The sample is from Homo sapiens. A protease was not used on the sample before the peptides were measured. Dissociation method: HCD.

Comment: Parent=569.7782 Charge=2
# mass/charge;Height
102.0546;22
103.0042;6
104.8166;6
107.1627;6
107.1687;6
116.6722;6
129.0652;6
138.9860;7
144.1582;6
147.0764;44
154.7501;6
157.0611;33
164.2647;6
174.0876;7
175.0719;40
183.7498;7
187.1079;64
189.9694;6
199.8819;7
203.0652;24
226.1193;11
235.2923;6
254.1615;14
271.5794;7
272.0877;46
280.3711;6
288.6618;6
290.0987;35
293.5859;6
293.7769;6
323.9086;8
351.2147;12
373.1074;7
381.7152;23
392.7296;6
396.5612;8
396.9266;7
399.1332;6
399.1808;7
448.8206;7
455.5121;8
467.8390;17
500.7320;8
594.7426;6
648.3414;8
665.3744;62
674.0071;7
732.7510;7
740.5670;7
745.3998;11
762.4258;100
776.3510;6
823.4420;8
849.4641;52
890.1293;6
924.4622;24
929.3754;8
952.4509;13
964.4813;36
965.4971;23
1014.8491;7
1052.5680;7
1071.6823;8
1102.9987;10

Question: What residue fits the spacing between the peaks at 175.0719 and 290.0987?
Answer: Here the gap is 115.0268, a match for aspartate (D) with its residue mass of 115.0269.

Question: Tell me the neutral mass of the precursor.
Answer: Computed: 1137.542 Da. Method: (m/z − 1.00728) × 2.

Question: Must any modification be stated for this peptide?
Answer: No reportable modification.

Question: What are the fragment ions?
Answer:
ion	m/z
y2	187.1079
y6	665.3744
y7	762.4258
y7(2+)	381.7152
y8	849.4641
y9	964.4813
b2	175.0719
b3	290.0987
b9	952.4509
y6-NH3	648.3414
y7-NH3	745.3998
b2-H2O	157.0611
b3-H2O	272.0877
a2	147.0764
internal SD	203.0652
internal PQ	226.1193
internal PR	254.1615
internal PPR	351.2147

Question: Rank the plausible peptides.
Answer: SSDSPPRPQPA
Assignment confidence: 0.99
Alternative assignments: none

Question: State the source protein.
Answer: Reticulon-4 (RTN4, Q9NQC3), residues 12 to 22.

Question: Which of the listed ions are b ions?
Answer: b2, b3 and b9.